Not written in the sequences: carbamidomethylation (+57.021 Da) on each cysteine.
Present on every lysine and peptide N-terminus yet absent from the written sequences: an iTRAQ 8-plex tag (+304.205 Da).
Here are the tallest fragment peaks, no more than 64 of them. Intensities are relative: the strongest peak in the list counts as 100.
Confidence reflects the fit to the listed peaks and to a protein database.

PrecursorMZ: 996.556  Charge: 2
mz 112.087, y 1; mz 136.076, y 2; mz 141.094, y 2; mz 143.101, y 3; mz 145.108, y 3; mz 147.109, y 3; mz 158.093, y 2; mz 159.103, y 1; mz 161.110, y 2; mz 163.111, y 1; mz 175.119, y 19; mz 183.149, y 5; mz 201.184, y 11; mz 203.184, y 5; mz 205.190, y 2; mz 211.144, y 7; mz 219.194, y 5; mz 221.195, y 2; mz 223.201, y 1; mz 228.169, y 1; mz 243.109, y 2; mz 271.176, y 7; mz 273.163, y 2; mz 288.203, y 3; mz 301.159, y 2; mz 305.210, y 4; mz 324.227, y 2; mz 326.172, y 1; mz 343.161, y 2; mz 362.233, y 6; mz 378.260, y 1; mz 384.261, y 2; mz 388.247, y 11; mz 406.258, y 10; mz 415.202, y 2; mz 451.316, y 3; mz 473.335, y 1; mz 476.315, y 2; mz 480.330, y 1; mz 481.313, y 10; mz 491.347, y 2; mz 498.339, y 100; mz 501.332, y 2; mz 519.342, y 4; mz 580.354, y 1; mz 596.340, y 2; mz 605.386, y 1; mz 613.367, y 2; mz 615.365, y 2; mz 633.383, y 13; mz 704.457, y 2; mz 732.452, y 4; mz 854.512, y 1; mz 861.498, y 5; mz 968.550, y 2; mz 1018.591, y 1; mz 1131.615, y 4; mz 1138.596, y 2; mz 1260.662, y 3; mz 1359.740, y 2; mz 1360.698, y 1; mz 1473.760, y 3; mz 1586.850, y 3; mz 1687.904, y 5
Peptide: TLNVEYNQLDPLLR
P(correct): 0.99
PTMs: only the fixed ones; Formula: C82[13C]7H146N23[15N]O27; Theoretical neutral mass: 1991.0994 Da; Bond coverage: 11 of 13; Protein: UTP-monosaccharide-1-phosphate uridylyltransferase (PHATRDRAFT_54493, B7FZ25); Species: Phaeodactylum tricornutum
Assignments: 175.12 -> y1 | 288.20 -> y2 | 498.34 -> y4 | 613.37 -> y5 | 854.51 -> y7 | 968.55 -> y8 | 1131.62 -> y9 | 1260.66 -> y10 | 1359.74 -> y11 | 1473.76 -> y12 | 1586.85 -> y13 | 406.26 -> b1 | 519.34 -> b2 | 633.38 -> b3 | 732.45 -> b4 | 861.50 -> b5 | 1138.60 -> b7 | 158.09 -> y1-NH3 | 271.18 -> y2-NH3 | 384.26 -> y3-NH3 | 480.33 -> y4-H2O | 481.31 -> y4-NH3 | 596.34 -> y5-NH3 | 501.33 -> b2-H2O | 615.37 -> b3-H2O | 1687.90 -> b12-NH3 | 378.26 -> a1 | 491.35 -> a2 | 605.39 -> a3 | 704.46 -> a4 | 183.15 -> int. PL-CO | 211.14 -> int. PL | 243.11 -> int. NQ | 324.23 -> int. PLL | 326.17 -> int. LDP | 343.16 -> int. NVE | 112.09 -> immonium R-NH3 | 136.08 -> immonium Y | 305.21 -> tag ion

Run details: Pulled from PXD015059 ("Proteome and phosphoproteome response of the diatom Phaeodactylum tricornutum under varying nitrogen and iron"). This one is from Phaeodactylum tricornutum. Experimental condition: material: cells. Protease used: trypsin. For these measurements the instrument was LTQ Orbitrap Velos.